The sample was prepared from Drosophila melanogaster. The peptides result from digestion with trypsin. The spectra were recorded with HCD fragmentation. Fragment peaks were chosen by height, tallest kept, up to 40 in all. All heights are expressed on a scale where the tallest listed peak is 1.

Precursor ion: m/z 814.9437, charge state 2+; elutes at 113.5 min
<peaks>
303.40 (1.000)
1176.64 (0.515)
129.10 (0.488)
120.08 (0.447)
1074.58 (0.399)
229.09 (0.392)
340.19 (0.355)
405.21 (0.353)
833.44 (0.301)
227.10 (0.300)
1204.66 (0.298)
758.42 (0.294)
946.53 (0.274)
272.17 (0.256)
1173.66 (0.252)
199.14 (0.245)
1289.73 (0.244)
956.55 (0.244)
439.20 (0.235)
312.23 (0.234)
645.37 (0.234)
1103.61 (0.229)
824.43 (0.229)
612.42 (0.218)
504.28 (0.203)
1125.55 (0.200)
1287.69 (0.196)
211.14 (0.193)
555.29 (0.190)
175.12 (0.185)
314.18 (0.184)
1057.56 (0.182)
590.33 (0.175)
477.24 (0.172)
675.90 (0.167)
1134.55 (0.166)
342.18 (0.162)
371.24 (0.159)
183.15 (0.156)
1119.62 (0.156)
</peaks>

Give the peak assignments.
* 129.10 = y1-H2O
* 229.09 = b3
* 314.18 = a4
* 342.18 = b4
* 405.21 = y4
* 439.20 = b5-NH3
* 504.28 = y5
* 555.29 = b6
* 833.44 = y8
* 946.53 = y9
* 1057.56 = y10-NH3
* 1074.58 = y10
* 1173.66 = y11
* 1287.69 = y12

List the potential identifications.
GGNLNVQLSELVGSNK (high)

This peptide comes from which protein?
LD35843p (Dmel\CG8187, Q7K1W5), residues 265 to 280.